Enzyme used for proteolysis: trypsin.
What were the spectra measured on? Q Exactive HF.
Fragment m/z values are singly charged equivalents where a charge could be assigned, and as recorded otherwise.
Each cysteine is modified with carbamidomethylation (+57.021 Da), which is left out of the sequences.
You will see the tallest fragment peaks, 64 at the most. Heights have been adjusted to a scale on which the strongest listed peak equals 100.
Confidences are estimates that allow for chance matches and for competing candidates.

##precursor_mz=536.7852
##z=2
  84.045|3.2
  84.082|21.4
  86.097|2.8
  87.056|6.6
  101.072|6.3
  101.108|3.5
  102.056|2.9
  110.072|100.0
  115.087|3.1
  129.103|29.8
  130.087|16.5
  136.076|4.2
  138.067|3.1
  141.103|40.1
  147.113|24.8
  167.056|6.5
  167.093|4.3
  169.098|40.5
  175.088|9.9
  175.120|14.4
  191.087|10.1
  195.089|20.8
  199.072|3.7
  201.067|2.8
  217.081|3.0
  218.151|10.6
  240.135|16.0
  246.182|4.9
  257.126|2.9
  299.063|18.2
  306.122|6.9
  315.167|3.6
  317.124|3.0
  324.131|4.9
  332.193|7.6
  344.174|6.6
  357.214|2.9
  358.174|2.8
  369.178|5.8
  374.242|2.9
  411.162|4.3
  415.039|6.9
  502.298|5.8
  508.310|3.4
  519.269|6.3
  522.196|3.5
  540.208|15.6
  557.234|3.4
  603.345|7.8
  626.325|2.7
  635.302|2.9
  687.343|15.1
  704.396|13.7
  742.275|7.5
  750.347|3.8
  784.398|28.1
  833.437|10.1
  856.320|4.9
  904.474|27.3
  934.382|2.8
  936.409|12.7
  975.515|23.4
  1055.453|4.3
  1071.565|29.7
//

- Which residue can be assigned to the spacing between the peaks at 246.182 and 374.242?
  For a gap of 128.060, the match is glutamine (Q), with residue mass 128.059.

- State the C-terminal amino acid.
  The residue is lysine (K).

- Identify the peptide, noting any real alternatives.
  - PAAETTGAQVK [0.99]

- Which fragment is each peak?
  E-H2O immonium 84.05 | K-NH3 immonium 84.08 | Q immonium 101.07 | K immonium 101.11 | E immonium 102.06 | y1-H2O 129.10 | y1-NH3 130.09 | a2 141.10 | y1 147.11 | b2 169.10 | b3 240.14 | y2 246.18 | internal-GAQ 257.13 | y3-NH3 357.21 | internal-TGAQ 358.17 | b4 369.18 | y3 374.24 | y5 502.30 | y6 603.35 | y7 704.40 | y8 833.44 | y9 904.47 | y10 975.52

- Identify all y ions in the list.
  y1, y2, y3, y5, y6, y7, y8, y9 and y10.

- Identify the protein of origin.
  Acetate operon repressor (iclR4, A0ABY3Z9E7), residues 2 to 12.

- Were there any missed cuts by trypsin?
  No.